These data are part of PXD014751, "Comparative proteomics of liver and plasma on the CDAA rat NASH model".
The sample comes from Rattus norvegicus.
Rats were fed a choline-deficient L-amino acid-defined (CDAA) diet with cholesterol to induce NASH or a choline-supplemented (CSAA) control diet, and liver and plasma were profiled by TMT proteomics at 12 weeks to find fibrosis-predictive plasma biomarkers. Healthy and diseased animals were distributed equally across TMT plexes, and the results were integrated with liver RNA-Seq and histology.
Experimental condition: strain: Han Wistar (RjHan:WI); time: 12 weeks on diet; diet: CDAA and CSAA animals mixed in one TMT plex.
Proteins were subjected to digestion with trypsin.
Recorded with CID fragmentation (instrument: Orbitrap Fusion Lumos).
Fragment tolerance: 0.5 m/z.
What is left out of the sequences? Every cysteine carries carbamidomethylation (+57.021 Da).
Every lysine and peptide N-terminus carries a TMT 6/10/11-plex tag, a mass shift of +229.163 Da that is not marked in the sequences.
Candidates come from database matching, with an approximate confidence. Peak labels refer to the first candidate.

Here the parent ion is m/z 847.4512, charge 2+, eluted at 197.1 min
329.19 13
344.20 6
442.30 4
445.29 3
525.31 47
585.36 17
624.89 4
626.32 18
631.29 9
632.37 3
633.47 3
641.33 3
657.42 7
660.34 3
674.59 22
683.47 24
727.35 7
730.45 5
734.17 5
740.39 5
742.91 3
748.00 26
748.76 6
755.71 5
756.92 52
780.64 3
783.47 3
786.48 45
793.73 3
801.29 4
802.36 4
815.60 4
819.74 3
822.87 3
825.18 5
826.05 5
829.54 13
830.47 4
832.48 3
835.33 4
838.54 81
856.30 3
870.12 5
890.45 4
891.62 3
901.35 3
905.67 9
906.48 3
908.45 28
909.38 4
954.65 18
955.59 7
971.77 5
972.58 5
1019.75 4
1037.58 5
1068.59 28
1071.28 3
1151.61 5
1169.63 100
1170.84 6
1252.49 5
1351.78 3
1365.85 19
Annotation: y2 = 329.19 | b2 = 442.30 | y4 = 525.31 | y5 = 626.32 | b4 = 657.42 | y6 = 740.39 | b5 = 786.48 | p-18(2+) = 838.54 | y8-18 = 890.45 | y8-18 13C = 891.62 | y8 = 908.45 | y8 13C = 909.38 | b7 = 954.65 | b7 13C = 955.59 | y9 = 1037.58 | b8 = 1068.59 | b9-18 = 1151.61 | b9 = 1169.63 | y12 = 1351.78 | b11 = 1365.85
First choice: IVSQEPANTPVFY (0.99)
Calculated mass: 1692.8926 Da
Mass error: -2.8 ppm
Backbone bonds with an ion: 8 of 12
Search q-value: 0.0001
Organism: Rattus norvegicus
Residues the ladder does not order: S3-Q4, P6-A7, P10-V11, F12-Y13